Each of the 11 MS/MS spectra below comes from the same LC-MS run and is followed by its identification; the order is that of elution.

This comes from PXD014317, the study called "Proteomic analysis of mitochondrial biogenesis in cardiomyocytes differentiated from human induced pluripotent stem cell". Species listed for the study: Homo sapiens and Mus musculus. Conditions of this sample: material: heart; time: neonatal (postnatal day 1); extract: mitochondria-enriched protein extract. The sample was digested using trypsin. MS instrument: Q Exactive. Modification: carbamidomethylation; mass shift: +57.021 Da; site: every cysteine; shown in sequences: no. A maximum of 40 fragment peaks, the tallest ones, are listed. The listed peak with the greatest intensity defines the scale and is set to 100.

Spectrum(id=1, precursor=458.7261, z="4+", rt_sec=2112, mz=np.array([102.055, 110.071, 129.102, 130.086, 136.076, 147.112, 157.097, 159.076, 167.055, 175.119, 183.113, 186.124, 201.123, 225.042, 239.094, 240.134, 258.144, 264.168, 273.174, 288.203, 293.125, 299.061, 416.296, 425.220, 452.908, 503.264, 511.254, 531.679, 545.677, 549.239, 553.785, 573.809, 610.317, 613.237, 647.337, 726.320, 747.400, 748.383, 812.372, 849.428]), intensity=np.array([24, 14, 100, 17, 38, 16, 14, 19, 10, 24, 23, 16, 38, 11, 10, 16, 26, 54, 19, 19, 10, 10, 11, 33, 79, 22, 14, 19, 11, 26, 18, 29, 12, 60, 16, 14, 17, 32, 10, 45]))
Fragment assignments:
m/z 147.112: y(1) +K
m/z 647.337: y(5)
m/z 748.383: y(6) +T
m/z 849.428: y(7) +T
m/z 425.220: y(7)(2+)
m/z 503.264: y(9)(2+) +GV
m/z 553.785: y(10)(2+) +T
m/z 613.237: b(6)
m/z 726.320: b(7) +L
m/z 129.102: y(1)-H2O
m/z 130.086: y(1)-NH3
m/z 258.144: y(2)-H2O
m/z 549.239: b(6)-CH4SO
m/z 102.055: immonium E
m/z 110.071: immonium H
Possible sequences:
  M(ox)AHEGALTGVTTDQKEK (confidence 90%)
PTMs: oxidation on M1 | Matched intensity: 46% | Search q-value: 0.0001

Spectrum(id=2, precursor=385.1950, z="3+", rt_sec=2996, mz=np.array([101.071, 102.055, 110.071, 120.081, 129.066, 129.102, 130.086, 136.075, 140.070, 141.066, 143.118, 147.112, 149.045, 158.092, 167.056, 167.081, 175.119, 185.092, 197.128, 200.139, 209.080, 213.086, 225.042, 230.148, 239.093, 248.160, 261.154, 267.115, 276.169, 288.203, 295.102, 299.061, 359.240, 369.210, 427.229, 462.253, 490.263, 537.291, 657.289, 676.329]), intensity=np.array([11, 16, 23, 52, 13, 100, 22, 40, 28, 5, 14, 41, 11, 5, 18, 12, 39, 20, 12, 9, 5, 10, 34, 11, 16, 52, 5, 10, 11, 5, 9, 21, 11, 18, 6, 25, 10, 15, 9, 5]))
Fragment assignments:
m/z 147.112: y(1) +K
m/z 248.160: y(2) +T
m/z 462.253: y(4) +VD
m/z 369.210: y(6)(2+) +FK
m/z 129.102: y(1)-H2O
m/z 130.086: y(1)-NH3
m/z 230.148: y(2)-H2O
m/z 213.086: b(2)-H2O
m/z 102.055: a(1)
m/z 490.263: int. DFKV
m/z 120.081: immonium F
Possible sequences:
  ETADFKVDTK (confidence 90%)
PTMs: none | Matched intensity: 46% | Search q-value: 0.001

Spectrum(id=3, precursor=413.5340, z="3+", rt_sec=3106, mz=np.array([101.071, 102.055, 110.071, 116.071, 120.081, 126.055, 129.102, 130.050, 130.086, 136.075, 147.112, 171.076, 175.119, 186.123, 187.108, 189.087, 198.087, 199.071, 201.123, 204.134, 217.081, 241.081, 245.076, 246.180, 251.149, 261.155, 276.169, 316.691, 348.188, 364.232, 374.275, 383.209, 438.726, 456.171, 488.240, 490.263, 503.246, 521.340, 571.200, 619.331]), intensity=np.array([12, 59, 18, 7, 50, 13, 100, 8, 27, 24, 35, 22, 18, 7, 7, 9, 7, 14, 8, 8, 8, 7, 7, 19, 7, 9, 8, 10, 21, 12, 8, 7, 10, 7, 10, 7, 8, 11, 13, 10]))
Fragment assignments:
m/z 147.112: y(1) +K
m/z 246.180: y(2) +V
m/z 374.275: y(3) +K
m/z 521.340: y(4) +F
m/z 383.209: y(6)(2+) +DE
m/z 129.102: y(1)-H2O
m/z 130.086: y(1)-NH3
m/z 316.691: y(5)-H2O(2+)
m/z 438.726: y(7)-H2O(2+)
m/z 503.246: y(8)-H2O(2+)
m/z 198.087: b(2)-H2O
m/z 199.071: b(2)-NH3
m/z 456.171: b(4)-H2O
m/z 571.200: b(5)-H2O
m/z 101.071: a(1)
m/z 102.055: immonium E
m/z 120.081: immonium F
Possible sequences:
  QSEEDEFKVK (confidence 99%)
PTMs: none | Matched intensity: 61% | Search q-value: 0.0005

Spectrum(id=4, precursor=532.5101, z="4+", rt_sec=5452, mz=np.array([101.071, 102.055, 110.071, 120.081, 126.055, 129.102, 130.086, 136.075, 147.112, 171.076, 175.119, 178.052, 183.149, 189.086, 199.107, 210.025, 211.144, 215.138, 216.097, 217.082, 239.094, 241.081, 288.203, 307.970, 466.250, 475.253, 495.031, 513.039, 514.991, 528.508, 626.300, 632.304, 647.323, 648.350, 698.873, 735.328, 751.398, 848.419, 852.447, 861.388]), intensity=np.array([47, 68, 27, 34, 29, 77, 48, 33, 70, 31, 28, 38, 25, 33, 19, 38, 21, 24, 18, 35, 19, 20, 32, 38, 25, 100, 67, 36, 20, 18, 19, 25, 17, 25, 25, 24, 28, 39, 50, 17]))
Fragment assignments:
m/z 147.112: y(1) +K
m/z 647.323: y(5)
m/z 648.350: y(10)(2+)
m/z 698.873: y(11)(2+) +T
m/z 466.250: y(11)(3+)
m/z 216.097: b(2) +QS
m/z 129.102: y(1)-H2O
m/z 130.086: y(1)-NH3
m/z 861.388: b(14)-NH3(2+)
m/z 101.071: a(1)
m/z 102.055: immonium E
m/z 110.071: immonium H
Possible sequences:
  QSQEEETHRLEIEELEK (confidence 90%)
PTMs: none | Matched intensity: 33% | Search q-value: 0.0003

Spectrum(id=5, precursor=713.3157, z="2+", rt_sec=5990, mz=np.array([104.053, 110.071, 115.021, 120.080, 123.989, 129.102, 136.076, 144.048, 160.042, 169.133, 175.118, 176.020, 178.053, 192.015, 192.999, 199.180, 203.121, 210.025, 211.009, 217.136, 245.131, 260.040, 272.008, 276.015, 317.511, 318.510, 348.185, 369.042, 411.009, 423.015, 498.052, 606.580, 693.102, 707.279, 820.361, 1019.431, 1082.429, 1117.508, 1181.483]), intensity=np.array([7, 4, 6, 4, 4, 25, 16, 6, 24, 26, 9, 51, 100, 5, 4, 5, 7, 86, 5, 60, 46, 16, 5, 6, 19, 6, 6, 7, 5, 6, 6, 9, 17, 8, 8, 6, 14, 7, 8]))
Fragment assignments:
m/z 348.185: y(4)
m/z 707.279: y(7) +DED
m/z 820.361: y(8) +L
m/z 1082.429: y(10) +DM(ox)
m/z 1181.483: y(11) +V
m/z 245.131: b(2) +IM
m/z 129.102: y(1)-H2O
m/z 217.136: a(2)
m/z 104.053: immonium M
Possible sequences:
  IMVDM(ox)LDEDGSGK (confidence 90%)
PTMs: oxidation on M5 | Matched intensity: 28% | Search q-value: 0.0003

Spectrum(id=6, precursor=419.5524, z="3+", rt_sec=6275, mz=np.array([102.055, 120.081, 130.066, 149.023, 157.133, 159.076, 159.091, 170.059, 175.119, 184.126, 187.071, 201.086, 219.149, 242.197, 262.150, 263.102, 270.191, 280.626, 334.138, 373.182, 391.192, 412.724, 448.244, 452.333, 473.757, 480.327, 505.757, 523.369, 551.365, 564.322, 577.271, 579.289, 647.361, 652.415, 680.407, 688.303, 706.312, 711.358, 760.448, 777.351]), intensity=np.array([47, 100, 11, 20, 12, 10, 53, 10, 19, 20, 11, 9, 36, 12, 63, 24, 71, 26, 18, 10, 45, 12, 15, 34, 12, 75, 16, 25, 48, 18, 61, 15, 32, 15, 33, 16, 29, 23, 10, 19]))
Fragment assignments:
m/z 564.322: y(4)
m/z 711.358: y(5) +M(ox)
m/z 412.724: y(6)(2+) +I
m/z 448.244: y(7)(2+) +A
m/z 505.757: y(8)(2+) +D
m/z 579.289: y(9)(2+) +F
m/z 647.361: y(5)-CH4SO
m/z 760.448: y(6)-CH4SO
m/z 473.757: y(8)-CH4SO(2+)
m/z 219.149: a(2)
m/z 334.138: int. FDA
m/z 120.081: immonium F
Possible sequences:
  VFDAIM(ox)NFRK (confidence 99%)
PTMs: oxidation on M6 | Matched intensity: 27% | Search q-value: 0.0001

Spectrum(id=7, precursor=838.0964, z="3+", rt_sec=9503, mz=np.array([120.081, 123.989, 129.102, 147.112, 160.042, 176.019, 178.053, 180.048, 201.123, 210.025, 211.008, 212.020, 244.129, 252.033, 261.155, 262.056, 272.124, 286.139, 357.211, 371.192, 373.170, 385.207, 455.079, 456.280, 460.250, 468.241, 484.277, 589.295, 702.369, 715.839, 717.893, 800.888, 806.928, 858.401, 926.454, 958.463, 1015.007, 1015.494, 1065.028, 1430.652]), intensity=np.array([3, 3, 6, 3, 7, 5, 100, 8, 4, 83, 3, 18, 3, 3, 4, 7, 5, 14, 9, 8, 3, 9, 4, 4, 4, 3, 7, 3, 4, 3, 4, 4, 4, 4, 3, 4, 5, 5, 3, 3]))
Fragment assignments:
m/z 147.112: y(1) +K
m/z 261.155: y(2) +N
m/z 460.250: y(4) +AQ
m/z 589.295: y(5) +E
m/z 702.369: y(6) +L
m/z 1430.652: y(13)
m/z 715.839: y(13)(2+)
m/z 800.888: y(15)(2+) +GI
m/z 858.401: y(16)(2+) +D
m/z 958.463: y(18)(2+) +SI
m/z 1015.007: y(19)(2+) +L
m/z 286.139: b(3) +IGD
m/z 385.207: b(4) +V
m/z 484.277: b(5) +V
m/z 129.102: y(1)-H2O
m/z 244.129: y(2)-NH3
m/z 357.211: a(4)
m/z 456.280: a(5)
Possible sequences:
  IGDVVLSIDGISAQGM(ox)THLEAQNK (confidence 99%)
PTMs: oxidation on M16 | Matched intensity: 24% | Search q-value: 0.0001

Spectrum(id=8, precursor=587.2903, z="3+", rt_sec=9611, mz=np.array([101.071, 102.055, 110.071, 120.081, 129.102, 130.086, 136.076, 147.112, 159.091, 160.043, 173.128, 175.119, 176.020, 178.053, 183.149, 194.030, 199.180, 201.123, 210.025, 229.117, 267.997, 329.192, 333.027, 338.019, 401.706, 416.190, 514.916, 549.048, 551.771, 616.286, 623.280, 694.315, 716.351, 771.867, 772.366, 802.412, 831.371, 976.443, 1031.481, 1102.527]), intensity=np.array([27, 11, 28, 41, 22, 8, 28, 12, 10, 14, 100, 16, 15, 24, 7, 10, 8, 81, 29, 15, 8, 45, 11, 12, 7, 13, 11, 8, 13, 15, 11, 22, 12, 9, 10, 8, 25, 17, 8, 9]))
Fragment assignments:
m/z 175.119: y(1) +R
m/z 623.280: y(5)
m/z 694.315: y(6) +A
m/z 831.371: y(7) +H
m/z 416.190: y(7)(2+)
m/z 1031.481: y(9) +SL
m/z 1102.527: y(10) +A
m/z 551.771: y(10)(2+)
m/z 616.286: y(11)(2+) +E
m/z 716.351: y(13)(2+) +SL
m/z 201.123: b(2) +SL
m/z 771.867: y(14)-NH3(2+)
m/z 173.128: a(2)
m/z 101.071: immonium Q
m/z 102.055: immonium E
m/z 110.071: immonium H
m/z 772.366: y(14)-NH3(2+) isotope
Possible sequences:
  SLQSLEASLHAMESTR (confidence 99%)
PTMs: none | Matched intensity: 53% | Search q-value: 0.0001

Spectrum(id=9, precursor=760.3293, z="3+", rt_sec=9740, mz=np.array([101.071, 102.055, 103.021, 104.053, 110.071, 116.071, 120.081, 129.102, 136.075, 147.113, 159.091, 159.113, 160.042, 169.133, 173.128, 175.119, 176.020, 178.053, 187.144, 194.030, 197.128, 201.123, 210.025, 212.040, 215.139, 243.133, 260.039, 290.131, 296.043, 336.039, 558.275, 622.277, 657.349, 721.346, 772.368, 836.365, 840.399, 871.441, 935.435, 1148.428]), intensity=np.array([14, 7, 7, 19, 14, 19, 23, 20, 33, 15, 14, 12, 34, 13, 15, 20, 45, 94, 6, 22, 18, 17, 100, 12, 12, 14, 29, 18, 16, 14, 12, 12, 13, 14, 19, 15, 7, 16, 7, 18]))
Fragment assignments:
m/z 175.119: y(1) +R
m/z 622.277: y(4) +WNM(ox)
m/z 721.346: y(5) +V
m/z 836.365: y(6) +D
m/z 935.435: y(7) +V
m/z 1148.428: b(10)
m/z 558.275: y(4)-CH4SO
m/z 657.349: y(5)-CH4SO
m/z 772.368: y(6)-CH4SO
m/z 871.441: y(7)-CH4SO
m/z 104.053: immonium M
m/z 110.071: immonium H
m/z 120.081: immonium F
m/z 136.075: immonium Y
m/z 159.091: immonium W
Possible sequences:
  NPDFHGYDSDPVVDVWNM(ox)R (confidence 90%)
PTMs: oxidation on M18 | Matched intensity: 30% | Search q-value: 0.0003

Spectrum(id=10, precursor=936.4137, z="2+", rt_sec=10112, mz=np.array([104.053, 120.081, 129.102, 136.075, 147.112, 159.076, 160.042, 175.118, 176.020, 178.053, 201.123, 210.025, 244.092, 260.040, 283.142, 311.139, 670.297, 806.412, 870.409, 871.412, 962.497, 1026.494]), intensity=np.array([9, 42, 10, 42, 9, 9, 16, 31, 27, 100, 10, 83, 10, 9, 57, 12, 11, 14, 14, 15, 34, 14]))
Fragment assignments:
m/z 175.118: y(1) +R
m/z 670.297: y(5)
m/z 870.409: y(7) +SL
m/z 1026.494: y(9) +GV
m/z 311.139: b(2) +FY
m/z 806.412: y(7)-CH4SO
m/z 962.497: y(9)-CH4SO
m/z 283.142: a(2)
m/z 201.123: int. SL
m/z 244.092: int. DQ
m/z 104.053: immonium M
m/z 120.081: immonium F
m/z 136.075: immonium Y
m/z 871.412: y(7) isotope
Possible sequences:
  FYEDQYGVSLFNSM(ox)R (confidence 90%)
PTMs: oxidation on M14 | Matched intensity: 54% | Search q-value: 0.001

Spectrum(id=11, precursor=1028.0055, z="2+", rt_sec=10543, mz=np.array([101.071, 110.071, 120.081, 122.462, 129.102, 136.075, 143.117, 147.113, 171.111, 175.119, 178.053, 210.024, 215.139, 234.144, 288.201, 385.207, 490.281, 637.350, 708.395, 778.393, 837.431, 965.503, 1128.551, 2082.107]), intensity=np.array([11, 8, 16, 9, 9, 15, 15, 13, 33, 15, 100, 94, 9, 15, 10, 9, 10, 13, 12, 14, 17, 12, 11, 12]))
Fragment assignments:
m/z 175.119: y(1) +R
m/z 288.201: y(2) +L
m/z 708.395: y(5) +FSW
m/z 837.431: y(6) +E
m/z 965.503: y(7) +Q
m/z 101.071: immonium Q
m/z 120.081: immonium F
Possible sequences:
  AIQQM(ox)LFQNQEFSWLR (confidence 90%)
PTMs: oxidation on M5 | Matched intensity: 19% | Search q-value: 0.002